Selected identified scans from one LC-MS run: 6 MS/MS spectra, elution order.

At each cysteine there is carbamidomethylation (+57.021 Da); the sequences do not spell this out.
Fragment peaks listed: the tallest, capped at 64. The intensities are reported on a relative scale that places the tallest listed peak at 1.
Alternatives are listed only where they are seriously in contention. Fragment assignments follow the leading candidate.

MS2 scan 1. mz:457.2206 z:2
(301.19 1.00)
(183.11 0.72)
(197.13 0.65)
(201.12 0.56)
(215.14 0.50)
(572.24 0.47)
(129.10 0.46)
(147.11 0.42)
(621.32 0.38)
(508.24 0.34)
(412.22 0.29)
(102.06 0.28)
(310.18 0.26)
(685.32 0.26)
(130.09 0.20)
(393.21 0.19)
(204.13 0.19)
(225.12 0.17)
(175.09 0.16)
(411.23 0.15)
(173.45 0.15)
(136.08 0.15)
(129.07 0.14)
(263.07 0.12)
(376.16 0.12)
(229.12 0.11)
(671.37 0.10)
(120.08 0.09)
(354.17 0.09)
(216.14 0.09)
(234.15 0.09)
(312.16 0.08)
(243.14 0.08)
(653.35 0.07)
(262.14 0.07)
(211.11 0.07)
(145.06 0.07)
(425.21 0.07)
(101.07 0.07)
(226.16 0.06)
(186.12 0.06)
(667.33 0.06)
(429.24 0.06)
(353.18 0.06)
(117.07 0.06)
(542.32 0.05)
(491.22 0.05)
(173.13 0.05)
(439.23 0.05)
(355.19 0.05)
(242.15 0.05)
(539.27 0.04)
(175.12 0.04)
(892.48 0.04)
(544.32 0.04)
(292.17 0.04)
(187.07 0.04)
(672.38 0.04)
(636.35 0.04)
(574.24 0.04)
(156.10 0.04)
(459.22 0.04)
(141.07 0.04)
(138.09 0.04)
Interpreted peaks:
* 147.11 = y1
* 310.18 = y2
* 572.24 = y4
* 685.32 = y5
* 229.12 = b2
* 129.10 = y1-H2O
* 130.09 = y1-NH3
* 292.17 = y2-H2O
* 393.21 = y3-CH4SO
* 508.24 = y4-CH4SO
* 621.32 = y5-CH4SO
* 211.11 = b2-H2O
* 439.23 = b4-H2O
* 102.06 = a1
* 201.12 = a2
* 136.08 = Y immonium
ID: EVLDM[Oxidation]YK
Certainty: 0.95

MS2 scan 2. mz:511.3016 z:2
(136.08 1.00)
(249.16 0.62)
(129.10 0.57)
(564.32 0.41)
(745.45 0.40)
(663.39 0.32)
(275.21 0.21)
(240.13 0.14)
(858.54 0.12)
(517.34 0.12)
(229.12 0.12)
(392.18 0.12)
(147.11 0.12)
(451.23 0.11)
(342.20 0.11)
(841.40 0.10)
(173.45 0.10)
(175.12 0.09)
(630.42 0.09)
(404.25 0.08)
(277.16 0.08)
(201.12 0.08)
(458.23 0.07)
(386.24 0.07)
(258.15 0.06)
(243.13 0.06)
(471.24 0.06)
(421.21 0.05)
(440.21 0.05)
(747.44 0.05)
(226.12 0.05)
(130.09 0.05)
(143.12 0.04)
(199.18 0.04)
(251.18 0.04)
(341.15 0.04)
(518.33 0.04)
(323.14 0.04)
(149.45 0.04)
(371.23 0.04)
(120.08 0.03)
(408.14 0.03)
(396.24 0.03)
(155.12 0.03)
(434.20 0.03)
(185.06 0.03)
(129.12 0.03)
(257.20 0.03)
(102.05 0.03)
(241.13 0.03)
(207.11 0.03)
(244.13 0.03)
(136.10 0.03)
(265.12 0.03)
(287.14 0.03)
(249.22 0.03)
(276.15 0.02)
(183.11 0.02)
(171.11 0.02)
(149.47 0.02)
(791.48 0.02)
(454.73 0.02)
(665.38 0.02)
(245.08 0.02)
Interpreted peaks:
* 147.11 = y1
* 275.21 = y2
* 404.25 = y3
* 517.34 = y4
* 630.42 = y5
* 745.45 = y6
* 858.54 = y7
* 277.16 = b2
* 392.18 = b3
* 129.10 = y1-H2O
* 130.09 = y1-NH3
* 257.20 = y2-H2O
* 386.24 = y3-H2O
* 249.16 = a2
* 201.12 = internal LD-CO
* 229.12 = internal LD
* 240.13 = internal EK-H2O
* 243.13 = internal IE
* 258.15 = internal EK
* 342.20 = internal LDI
* 371.23 = internal IEK
* 471.24 = internal DIIE
* 102.05 = E immonium
* 136.08 = Y immonium
ID: YLDIIEKK
Certainty: 0.99

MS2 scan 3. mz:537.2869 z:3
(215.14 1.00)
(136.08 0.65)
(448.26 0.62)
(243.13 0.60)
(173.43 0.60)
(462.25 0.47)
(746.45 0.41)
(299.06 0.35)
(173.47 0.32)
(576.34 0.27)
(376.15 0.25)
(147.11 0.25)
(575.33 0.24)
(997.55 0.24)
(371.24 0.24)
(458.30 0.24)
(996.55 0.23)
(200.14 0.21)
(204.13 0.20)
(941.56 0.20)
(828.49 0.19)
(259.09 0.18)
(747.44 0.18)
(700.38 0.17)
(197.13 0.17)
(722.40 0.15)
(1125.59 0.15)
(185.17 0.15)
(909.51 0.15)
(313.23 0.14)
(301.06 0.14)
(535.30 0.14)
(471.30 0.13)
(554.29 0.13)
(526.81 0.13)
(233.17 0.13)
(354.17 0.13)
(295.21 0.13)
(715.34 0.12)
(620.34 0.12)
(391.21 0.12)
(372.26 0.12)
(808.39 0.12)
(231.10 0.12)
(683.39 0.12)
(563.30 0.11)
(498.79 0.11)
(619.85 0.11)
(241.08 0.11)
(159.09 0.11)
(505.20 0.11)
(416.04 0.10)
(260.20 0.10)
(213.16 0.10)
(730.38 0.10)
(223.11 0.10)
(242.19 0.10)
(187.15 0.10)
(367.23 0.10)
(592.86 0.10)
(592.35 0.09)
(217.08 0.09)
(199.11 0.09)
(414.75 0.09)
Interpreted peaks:
* 147.11 = y1
* 204.13 = y2
* 448.26 = y4
* 576.34 = y5
* 746.45 = y7
* 909.51 = y8
* 996.55 = y9
* 498.79 = y9 2+
* 1125.59 = y10
* 563.30 = y10 2+
* 619.85 = y11 2+
* 243.13 = b2
* 554.29 = y10-H2O 2+
* 354.17 = b3-H2O
* 215.14 = a2
* 136.08 = Y immonium
* 997.55 = y9 M+1
ID: IEELESYGIKPFGK
Certainty: 0.99

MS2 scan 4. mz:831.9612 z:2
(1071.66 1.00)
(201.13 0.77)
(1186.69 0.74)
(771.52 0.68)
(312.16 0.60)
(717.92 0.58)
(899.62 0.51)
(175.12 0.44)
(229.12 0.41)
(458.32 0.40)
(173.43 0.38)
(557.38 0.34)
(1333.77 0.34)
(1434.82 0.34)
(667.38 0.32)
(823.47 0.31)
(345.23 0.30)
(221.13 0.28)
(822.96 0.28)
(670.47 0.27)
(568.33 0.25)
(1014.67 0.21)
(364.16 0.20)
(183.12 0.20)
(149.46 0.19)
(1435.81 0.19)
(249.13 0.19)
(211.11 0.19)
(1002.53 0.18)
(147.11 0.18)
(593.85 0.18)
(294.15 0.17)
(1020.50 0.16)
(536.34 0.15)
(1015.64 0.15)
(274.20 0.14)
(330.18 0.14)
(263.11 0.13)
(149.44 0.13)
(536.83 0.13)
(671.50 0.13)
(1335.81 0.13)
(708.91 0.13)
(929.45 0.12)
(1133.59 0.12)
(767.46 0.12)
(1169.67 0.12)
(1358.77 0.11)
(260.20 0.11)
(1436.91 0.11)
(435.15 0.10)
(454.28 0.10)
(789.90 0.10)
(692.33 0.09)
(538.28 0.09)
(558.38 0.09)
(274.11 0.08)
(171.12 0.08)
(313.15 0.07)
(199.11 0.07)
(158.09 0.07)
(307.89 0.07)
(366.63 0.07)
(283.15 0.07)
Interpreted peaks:
* 175.12 = y1
* 345.23 = y3
* 458.32 = y4
* 557.38 = y5
* 670.47 = y6
* 771.52 = y7
* 899.62 = y8
* 1071.66 = y10
* 536.34 = y10 2+
* 1186.69 = y11
* 593.85 = y11 2+
* 1333.77 = y12
* 667.38 = y12 2+
* 1434.82 = y13
* 717.92 = y13 2+
* 229.12 = b2
* 158.09 = y1-NH3
* 1169.67 = y11-NH3
* 708.91 = y13-H2O 2+
* 211.11 = b2-H2O
* 312.16 = b3-H2O
* 201.13 = a2
* 822.96 = p-H2O 2+
* 171.12 = internal AV
* 221.13 = internal TF-CO
* 249.13 = internal TF
* 263.11 = internal FD
* 364.16 = internal TFD
ID: EVTFDGDKTLVIAVR
Certainty: 0.99

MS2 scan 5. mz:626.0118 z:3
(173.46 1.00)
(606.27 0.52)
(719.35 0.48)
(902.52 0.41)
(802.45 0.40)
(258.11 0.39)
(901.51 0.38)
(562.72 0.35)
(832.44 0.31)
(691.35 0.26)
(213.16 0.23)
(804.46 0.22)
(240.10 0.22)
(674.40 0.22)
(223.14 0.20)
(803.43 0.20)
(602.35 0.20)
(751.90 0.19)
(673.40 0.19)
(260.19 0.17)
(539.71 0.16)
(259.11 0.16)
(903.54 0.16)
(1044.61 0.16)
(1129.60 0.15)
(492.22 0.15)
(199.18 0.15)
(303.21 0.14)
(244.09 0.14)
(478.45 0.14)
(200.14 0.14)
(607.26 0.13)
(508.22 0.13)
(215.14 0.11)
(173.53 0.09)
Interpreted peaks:
* 260.19 = y2
* 802.45 = y7
* 1044.61 = y9
* 492.22 = b4
* 606.27 = b5
* 719.35 = b6
* 832.44 = b7
ID: RYGDNIIIENLSLDIK
Certainty: 0.90

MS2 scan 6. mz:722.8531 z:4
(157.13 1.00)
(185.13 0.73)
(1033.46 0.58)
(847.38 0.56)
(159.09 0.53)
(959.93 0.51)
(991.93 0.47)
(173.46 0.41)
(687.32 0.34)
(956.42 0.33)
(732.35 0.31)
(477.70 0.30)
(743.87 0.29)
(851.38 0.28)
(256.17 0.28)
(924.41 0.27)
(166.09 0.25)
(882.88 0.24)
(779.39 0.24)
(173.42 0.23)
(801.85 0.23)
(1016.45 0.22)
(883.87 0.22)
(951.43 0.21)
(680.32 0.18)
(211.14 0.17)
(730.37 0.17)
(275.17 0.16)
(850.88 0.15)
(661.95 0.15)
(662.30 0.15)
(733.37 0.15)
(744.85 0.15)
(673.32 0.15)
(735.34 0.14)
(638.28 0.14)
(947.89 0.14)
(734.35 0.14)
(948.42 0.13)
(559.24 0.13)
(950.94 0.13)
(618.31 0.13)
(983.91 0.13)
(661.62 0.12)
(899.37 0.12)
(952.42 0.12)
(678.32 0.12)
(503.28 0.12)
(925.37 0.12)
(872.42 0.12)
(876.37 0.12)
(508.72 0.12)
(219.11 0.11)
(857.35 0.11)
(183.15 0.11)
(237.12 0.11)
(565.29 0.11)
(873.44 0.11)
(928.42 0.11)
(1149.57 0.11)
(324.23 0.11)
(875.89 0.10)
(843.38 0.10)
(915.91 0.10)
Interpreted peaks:
* 275.17 = y2
* 503.28 = y4
* 618.31 = y5
* 732.35 = y6
* 847.38 = y7
* 1033.46 = y8
* 1016.45 = b8
* 508.72 = b8 2+
* 687.32 = b11 2+
* 743.87 = b12 2+
* 779.39 = b13 2+
* 678.32 = b11-H2O 2+
* 256.17 = internal IAA
* 324.23 = internal PII
* 159.09 = W immonium
ID: EERDKWGDFPIIAAGGIWDNDDIQK
Certainty: 0.90

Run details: This sample is of Fusobacterium nucleatum subsp. nucleatum ATCC 23726 origin. Recorded for this sample: strain: ATCC 23726. The digesting enzyme was trypsin. Measured on Orbitrap Fusion (HCD).